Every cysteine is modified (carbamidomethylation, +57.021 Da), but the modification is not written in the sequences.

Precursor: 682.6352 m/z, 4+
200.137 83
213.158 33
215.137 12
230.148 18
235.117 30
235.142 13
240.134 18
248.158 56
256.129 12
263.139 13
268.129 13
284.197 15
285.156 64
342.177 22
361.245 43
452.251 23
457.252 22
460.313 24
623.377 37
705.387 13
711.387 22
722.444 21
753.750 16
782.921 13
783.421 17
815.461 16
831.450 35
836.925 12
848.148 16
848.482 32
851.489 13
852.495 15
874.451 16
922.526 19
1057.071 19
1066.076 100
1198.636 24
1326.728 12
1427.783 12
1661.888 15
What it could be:
1. GQVLAKPGTITPHTKFEAEVYVLTK (secure, 99%)
Error: +4.0 ppm
Share of listed intensity explained: 87%
Bonds covered: 17 of 24
Source protein: Elongation factor Tu (tuf, A0A1H3D2Z4)
Organism: Tepidimicrobium xylanilyticum
Neutral mass: 2726.512 Da
Order not fixed by the main ion series: G1-Q2, L4-A5, P7-T9, I10-T11, F16-E17, T24-K25
Peak labels: 200.137 int AK; 213.158 int VL; 215.137 int TI; 230.148 y2-H2O; 235.117 int PH; 235.142 int VY-CO; 248.158 y2; 256.129 int PGT; 263.139 int VY; 268.129 b3-NH3; 284.197 int VLA; 285.156 b3; 361.245 y3; 452.251 b5-NH3; 460.313 y4; 623.377 y5; 705.387 y12-H2O++; 722.444 y6; 753.750 y20+++; 782.921 y13++; 783.421 y13++ isotope; 831.450 y14++; 848.148 y23+++; 848.482 y23+++ isotope; 851.489 y7; 852.495 b9; 922.526 y8; 1057.071 y19-H2O++; 1066.076 y19++; 1198.636 y10; 1326.728 y11; 1427.783 y12; 1661.888 y14

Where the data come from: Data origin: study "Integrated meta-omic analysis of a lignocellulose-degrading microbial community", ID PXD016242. Sample conditions: organism: SEM1b microbial consortium (Ruminiclostridium thermocellum, Coprothermobacter proteolyticus, Methanothermobacter thermautotrophicus and others); material: cells from culture; medium: spruce cellulose medium; time: 23 h. enzyme=trypsin. MS instrument: Q Exactive | fragmentation: HCD.